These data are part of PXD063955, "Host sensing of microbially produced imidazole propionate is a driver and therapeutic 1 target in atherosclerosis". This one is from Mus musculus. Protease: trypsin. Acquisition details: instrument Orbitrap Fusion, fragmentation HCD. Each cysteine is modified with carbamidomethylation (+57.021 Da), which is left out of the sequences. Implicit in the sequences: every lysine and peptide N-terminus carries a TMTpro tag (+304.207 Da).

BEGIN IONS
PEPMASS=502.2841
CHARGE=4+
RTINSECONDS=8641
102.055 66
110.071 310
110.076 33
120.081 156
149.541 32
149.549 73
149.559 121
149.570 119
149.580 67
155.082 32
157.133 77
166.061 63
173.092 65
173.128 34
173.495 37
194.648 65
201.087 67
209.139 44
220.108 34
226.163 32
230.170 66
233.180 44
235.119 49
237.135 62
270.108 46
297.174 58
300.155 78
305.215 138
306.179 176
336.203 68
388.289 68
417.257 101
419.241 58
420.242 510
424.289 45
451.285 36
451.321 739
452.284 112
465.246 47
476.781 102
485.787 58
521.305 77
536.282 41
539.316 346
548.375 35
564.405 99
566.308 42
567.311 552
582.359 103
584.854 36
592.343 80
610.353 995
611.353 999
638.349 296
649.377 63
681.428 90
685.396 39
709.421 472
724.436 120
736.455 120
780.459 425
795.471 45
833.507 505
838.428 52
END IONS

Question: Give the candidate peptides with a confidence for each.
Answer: DFAAEVVHPGDLK
Match confidence: near certain, 99%

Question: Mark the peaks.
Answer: 102.055 is imm E | 110.071 is imm H | 120.081 is imm F | 155.082 is internal PG | 173.092 is internal AE-CO | 201.087 is internal AE | 209.139 is internal VH-CO | 226.163 is y1 2+ | 235.119 is internal HP | 237.135 is internal VH | 270.108 is internal PGD | 300.155 is internal AEV | 305.215 is intact tag | 336.203 is internal VVH | 417.257 is y5 2+ | 420.242 is b1 | 451.321 is y1 | 465.246 is internal EVVH | 476.781 is y6-H2O 2+ | 485.787 is y6 2+ | 539.316 is a2 | 564.405 is y2 | 567.311 is b2 | 584.854 is y8 2+ | 610.353 is a3 | 638.349 is b3 | 649.377 is y9 2+ | 736.455 is y4 | 833.507 is y5 | 838.428 is b5
Likely interfering peptide: FSAVALCK [z=3] - 611.353 is y2 | 709.421 is b4 | 724.436 is y3 | 780.459 is b5 | 795.471 is y4